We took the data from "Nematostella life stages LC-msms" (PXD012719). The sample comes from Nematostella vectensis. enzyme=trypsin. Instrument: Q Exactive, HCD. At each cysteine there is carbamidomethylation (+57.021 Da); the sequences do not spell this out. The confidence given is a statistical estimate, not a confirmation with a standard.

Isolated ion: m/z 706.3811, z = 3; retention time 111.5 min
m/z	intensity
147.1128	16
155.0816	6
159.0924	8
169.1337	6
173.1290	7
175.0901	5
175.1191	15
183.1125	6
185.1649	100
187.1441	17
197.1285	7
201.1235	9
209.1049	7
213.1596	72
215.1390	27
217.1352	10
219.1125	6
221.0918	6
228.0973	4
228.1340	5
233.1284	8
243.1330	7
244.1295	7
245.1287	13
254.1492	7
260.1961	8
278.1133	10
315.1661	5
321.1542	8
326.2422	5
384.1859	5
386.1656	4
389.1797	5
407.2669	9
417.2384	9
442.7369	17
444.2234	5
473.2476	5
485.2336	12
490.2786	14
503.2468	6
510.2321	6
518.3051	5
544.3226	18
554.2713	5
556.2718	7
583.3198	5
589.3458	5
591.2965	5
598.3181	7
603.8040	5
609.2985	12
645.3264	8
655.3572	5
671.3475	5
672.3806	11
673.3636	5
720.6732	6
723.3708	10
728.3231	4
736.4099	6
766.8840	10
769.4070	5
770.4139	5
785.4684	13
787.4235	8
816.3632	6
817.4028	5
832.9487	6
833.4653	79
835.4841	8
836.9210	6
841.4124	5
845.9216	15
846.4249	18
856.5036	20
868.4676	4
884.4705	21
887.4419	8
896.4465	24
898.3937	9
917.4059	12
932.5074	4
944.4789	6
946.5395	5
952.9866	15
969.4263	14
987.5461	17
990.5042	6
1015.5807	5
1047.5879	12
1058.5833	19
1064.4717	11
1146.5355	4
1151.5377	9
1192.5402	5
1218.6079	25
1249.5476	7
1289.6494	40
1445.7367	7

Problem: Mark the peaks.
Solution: y1 +K at 147.1128, y2 +L at 260.1961, y3 +F at 407.2669, y4 +H at 544.3226, y6 +LQ at 785.4684, y7 +A at 856.5036, y8 +M at 987.5461, y9 +A at 1058.5833, y10 +C at 1218.6079, y11 +A at 1289.6494, y11++ at 645.3264, y13++ +GV at 723.3708, y14++ +S at 766.8840, y15++ +T at 817.4028, y16++ +G at 845.9216, y17++ +T at 896.4465, y18++ +I at 952.9866, b2 +LV at 213.1596, b3 +I at 326.2422, b7 at 672.3806, b15 at 1445.7367, y5-NH3 at 655.3572, y16-H2O++ at 836.9210, y17-H2O++ at 887.4419, y18-NH3++ at 944.4789, a2 at 185.1649, internal IT-CO at 187.1441, internal IT-H2O at 197.1285, internal IT at 215.1390, internal GVA at 228.1340, internal SGV at 244.1295, internal SGVA at 315.1661, internal MALQ at 444.2234, y16++ isotope at 846.4249

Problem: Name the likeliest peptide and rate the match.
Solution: LVITGTSGVACAMALQHFLK
Confidence in the match: very high, 99%

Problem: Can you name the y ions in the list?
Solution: y1, y2, y3, y4, y6, y7, y8, y9, y10, y11, y13, y14, y15, y16, y17 and y18.